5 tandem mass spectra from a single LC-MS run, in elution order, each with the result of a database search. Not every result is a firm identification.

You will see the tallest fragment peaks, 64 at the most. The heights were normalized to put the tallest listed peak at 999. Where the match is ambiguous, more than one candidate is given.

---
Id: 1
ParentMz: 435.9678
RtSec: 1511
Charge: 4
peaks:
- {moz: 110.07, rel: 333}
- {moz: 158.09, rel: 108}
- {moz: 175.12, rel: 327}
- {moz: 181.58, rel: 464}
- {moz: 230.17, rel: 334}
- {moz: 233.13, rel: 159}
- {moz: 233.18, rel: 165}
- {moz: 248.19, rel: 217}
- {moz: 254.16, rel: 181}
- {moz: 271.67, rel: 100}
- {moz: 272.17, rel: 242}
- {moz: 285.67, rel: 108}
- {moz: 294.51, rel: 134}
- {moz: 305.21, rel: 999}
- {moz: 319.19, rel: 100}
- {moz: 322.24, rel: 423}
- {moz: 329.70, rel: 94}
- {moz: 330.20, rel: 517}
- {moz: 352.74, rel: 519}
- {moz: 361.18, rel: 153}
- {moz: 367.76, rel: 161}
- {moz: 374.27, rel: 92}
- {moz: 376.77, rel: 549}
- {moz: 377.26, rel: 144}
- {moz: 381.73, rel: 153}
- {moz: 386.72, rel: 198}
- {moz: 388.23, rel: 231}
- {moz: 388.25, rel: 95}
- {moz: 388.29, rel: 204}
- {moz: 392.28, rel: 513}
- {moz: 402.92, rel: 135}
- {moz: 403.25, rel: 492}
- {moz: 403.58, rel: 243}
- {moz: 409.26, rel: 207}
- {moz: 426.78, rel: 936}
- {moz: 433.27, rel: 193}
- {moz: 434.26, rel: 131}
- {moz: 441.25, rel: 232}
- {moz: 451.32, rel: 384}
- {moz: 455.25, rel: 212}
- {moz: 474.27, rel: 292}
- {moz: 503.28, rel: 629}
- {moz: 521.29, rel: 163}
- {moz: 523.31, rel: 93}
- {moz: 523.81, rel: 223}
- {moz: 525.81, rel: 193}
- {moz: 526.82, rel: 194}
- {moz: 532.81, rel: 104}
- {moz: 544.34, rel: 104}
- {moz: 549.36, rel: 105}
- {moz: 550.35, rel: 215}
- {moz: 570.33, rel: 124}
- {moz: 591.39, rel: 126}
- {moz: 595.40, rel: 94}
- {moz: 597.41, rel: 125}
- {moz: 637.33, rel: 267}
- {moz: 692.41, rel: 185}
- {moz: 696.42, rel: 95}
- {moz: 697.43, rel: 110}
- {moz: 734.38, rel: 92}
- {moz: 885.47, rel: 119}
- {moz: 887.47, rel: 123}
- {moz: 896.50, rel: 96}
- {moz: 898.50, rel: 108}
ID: [+304.2071]-RQNS[+79.9663]HPYLADR
Estimated confidence: probable
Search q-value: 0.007 | Neutral mass: 1739.842 Da | Stretches of unproven order: R1-H5, A9-D10
Labelled peaks:
mz,ion
305.21,whole tag
110.07,immonium H
175.12,y(1)
474.27,y(4)
637.33,y(5)
455.25,b(5)-H3PO4++
386.72,b(4)-H3PO4++
361.18,y(3)
158.09,y(1)-NH3
734.38,y(6)

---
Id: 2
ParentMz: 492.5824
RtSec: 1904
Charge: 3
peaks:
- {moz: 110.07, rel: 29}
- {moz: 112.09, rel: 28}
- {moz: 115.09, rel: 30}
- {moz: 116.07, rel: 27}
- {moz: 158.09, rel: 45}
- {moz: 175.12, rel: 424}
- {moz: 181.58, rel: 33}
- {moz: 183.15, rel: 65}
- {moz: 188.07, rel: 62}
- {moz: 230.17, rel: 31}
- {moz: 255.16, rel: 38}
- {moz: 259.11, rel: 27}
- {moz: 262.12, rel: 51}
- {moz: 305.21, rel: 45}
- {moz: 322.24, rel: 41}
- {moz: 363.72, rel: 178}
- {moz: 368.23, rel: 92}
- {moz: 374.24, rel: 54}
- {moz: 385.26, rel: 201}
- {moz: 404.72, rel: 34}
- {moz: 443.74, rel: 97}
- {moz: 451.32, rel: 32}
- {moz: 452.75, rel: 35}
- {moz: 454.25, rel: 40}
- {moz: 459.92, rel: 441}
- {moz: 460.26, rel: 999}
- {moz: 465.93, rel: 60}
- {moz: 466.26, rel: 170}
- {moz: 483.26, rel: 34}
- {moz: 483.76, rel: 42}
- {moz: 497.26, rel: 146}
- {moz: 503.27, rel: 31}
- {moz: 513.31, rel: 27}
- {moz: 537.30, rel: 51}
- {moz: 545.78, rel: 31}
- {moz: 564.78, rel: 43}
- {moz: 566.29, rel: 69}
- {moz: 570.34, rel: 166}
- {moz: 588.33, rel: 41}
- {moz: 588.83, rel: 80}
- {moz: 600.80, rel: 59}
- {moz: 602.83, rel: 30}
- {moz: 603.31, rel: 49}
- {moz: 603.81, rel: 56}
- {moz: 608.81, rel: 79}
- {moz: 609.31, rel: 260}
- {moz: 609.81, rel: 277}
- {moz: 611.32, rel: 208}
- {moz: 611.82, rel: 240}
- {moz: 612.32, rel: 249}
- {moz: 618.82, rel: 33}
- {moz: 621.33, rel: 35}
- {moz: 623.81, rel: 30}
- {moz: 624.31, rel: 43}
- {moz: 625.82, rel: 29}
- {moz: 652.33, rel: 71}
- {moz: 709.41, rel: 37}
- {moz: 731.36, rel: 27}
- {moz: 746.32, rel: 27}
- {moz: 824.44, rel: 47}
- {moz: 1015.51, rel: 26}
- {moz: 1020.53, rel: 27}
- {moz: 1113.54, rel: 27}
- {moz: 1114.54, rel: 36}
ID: [+304.2071]-S[+79.9663]YDRGQPIR
Estimated confidence: confident
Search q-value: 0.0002 | Neutral mass: 1474.725 Da | Stretches of unproven order: S1-D3, P7-I8
Labelled peaks:
mz,ion
459.92,precursor-H3PO4+++
175.12,y(1)
385.26,y(3)
363.72,y(6)++
570.34,y(5)
497.26,b(6)-H3PO4++
368.23,y(3)-NH3
652.33,b(3)-H3PO4
537.30,b(2)-H3PO4
824.44,y(7)-NH3
158.09,y(1)-NH3
305.21,whole tag
709.41,y(6)-NH3
404.72,b(4)-H3PO4++
545.78,b(7)-H3PO4++
112.09,immonium R-NH3
513.31,y(4)

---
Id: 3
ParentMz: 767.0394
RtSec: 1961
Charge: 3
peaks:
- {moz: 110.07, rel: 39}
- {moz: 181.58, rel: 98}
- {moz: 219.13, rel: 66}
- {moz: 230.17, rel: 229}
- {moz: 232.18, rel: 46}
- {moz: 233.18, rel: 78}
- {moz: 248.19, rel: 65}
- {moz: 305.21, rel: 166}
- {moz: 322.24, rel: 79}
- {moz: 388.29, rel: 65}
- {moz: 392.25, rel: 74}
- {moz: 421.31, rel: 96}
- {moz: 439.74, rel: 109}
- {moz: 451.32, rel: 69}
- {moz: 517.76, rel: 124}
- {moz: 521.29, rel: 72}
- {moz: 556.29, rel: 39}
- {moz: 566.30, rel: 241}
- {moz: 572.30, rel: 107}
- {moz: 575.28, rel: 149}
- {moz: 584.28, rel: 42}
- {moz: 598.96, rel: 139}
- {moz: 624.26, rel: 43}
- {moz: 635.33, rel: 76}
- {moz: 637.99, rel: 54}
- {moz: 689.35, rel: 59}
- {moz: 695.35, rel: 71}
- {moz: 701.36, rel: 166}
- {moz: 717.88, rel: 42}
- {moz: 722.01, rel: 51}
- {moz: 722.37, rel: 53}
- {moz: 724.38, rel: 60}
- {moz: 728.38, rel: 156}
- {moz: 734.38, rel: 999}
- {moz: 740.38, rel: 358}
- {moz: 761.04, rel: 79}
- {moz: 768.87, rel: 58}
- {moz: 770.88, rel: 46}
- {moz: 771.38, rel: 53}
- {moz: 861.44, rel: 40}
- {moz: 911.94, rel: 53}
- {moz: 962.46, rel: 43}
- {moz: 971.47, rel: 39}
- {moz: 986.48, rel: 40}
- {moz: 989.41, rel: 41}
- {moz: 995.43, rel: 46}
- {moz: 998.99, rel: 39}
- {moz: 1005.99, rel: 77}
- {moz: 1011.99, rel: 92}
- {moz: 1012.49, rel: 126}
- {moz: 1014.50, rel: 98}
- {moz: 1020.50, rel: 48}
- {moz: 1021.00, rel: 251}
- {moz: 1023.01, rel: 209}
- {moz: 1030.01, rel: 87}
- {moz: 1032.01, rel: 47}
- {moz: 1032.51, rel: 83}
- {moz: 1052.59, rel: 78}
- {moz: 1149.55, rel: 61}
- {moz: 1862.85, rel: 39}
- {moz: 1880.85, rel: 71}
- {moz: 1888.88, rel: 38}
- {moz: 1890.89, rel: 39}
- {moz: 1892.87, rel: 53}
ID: [+304.2071]-SENSRS[+79.9663]SDK[+304.2071]DSQATV
Estimated confidence: possible
Alternative assignments: [+304.2071]-SENSRSS[+79.9663]DK[+304.2071]DSQATV - possible
Same sequence; the site is what is uncertain.
Neutral mass: 2298.096 Da
Labelled peaks for the first candidate:
mz,ion
734.38,precursor-H3PO4+++
740.38,y(11)-H3PO4++
305.21,whole tag
575.28,b(8)-H3PO4++
517.76,b(7)-H3PO4++
439.74,b(5)++
761.04,precursor-H2O+++
1052.59,y(7)
635.33,b(3)
392.25,b(1)
521.29,b(2)
219.13,y(2)
1149.55,b(8)-H3PO4
722.37,b(4)
624.26,b(8)++
861.44,b(5)-NH3

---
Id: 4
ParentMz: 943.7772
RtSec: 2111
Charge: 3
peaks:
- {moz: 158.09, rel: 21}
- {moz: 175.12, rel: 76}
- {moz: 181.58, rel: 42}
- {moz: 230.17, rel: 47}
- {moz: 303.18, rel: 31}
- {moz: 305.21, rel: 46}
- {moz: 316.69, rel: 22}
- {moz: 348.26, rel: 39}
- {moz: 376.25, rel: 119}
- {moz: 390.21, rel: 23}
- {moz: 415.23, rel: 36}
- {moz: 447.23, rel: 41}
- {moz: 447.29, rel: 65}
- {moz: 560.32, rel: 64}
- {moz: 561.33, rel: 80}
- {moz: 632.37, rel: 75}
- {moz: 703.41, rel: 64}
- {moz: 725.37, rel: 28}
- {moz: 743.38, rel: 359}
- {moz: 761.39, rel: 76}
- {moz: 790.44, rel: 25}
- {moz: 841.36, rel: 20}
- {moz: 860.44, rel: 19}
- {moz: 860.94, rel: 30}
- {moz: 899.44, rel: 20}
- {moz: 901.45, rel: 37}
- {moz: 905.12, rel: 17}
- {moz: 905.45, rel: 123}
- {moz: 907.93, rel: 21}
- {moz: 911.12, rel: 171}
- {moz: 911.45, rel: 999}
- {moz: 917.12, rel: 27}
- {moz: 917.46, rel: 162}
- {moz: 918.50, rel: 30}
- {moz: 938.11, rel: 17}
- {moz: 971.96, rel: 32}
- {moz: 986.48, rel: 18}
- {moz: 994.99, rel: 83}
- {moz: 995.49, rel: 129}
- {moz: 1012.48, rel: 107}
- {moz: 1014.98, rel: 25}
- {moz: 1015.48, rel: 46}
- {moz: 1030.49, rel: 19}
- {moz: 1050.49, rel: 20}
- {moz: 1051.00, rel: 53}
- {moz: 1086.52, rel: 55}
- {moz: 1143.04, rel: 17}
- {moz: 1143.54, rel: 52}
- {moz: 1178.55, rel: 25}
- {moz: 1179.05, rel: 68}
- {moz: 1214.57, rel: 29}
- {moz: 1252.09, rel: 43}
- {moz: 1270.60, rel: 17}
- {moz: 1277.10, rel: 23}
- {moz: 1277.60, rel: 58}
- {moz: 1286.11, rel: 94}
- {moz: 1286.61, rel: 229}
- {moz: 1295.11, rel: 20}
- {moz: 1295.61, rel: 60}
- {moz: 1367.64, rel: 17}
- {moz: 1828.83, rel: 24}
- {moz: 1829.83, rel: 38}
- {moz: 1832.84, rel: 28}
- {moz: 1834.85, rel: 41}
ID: [+304.2071]-AANAASGAGGSSAAAGSRPGDGGS[+79.9663]LGSGAR
Estimated confidence: probable
Neutral mass: 2828.310 Da | Stretches of unproven order: G7-A8, G9-R18, P19-D21, G22-S24, G28-A29
Labelled peaks:
mz,ion
743.38,y(9)-H3PO4
911.12,precursor-H3PO4+++
995.49,b(21)++ M+1
376.25,b(1)
1012.48,y(12)-H3PO4
994.99,b(21)++
561.33,b(3)
175.12,y(1)
632.37,b(4)
1179.05,y(29)-H3PO4++ M+1
447.29,b(2)
560.32,y(6)
703.41,b(5)
1086.52,b(24)-H3PO4++
305.21,whole tag
447.23,y(5)
348.26,a(1)
303.18,y(3)
918.50,b(8)
860.94,b(18)++ M+1
790.44,b(6)
1178.55,y(29)-H3PO4++
390.21,y(4)
158.09,y(1)-NH3
841.36,y(9)
1050.49,y(26)-H3PO4++
860.44,b(18)++
986.48,b(21)-NH3++
938.11,precursor-NH3+++
1143.04,y(28)-H3PO4++

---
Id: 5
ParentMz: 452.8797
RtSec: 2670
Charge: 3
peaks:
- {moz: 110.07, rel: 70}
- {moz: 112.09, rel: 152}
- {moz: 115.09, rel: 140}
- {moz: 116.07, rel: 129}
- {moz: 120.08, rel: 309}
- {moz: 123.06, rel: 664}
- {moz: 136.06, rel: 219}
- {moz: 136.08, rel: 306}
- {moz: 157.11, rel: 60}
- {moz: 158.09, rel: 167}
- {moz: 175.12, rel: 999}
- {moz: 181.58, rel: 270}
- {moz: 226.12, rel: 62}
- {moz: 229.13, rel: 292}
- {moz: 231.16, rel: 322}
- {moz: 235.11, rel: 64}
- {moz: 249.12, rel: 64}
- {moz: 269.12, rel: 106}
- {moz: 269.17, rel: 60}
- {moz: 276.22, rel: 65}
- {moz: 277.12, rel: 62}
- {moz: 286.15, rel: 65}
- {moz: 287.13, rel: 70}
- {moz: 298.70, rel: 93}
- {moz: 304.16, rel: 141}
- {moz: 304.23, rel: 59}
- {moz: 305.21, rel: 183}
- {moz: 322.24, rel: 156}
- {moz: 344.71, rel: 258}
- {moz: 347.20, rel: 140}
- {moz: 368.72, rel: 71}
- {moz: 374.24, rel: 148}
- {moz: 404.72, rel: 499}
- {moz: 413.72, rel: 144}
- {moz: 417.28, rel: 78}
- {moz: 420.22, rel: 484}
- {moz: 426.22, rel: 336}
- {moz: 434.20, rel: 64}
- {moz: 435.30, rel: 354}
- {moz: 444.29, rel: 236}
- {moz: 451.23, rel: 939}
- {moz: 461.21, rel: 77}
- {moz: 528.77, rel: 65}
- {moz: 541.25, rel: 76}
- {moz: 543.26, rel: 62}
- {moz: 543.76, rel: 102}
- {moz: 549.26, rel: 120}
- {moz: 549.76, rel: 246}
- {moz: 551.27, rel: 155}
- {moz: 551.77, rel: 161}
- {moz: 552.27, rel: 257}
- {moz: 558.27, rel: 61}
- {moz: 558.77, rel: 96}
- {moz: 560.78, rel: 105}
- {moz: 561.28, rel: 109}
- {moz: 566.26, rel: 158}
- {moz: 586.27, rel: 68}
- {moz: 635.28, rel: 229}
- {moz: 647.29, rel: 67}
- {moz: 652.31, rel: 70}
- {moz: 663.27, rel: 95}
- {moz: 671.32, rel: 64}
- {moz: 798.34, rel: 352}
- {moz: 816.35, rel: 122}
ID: [+304.2071]-RYS[+79.9663]DFER
Estimated confidence: confident
Neutral mass: 1355.617 Da | Stretches of unproven order: Y2-S3
Labelled peaks:
mz,ion
175.12,y(1)
451.23,y(3)
404.72,b(4)-H3PO4++
420.22,precursor-H3PO4+++
798.34,y(6)-H3PO4
231.16,b(1)++
120.08,immonium F
136.08,immonium Y
635.28,y(5)-H3PO4
305.21,whole tag
158.09,y(1)-NH3
566.26,y(4)
112.09,immonium R-NH3
304.16,y(2)
347.20,b(3)-H3PO4++
287.13,y(2)-NH3
286.15,y(2)-H2O
249.12,FE-CO internal
434.20,y(3)-NH3
277.12,FE internal
226.12,y(3)++
157.11,y(1)-H2O

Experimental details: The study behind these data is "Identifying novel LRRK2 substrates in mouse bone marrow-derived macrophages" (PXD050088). The sample derives from Mus musculus. The study asks how the Parkinson's disease-linked LRRK2 G2019S variant, and a kinase-dead D1994A mutant, change LRRK2 substrate phosphorylation in mouse bone marrow-derived macrophages after lysosomal damage. Wild-type and mutant macrophages, untreated or treated with LLOMe, were compared by TMTpro 16-plex proteomics and phosphoproteomics with four replicates per condition. The protein sample was treated with trypsin for digestion. Acquisition: HCD on Orbitrap Eclipse.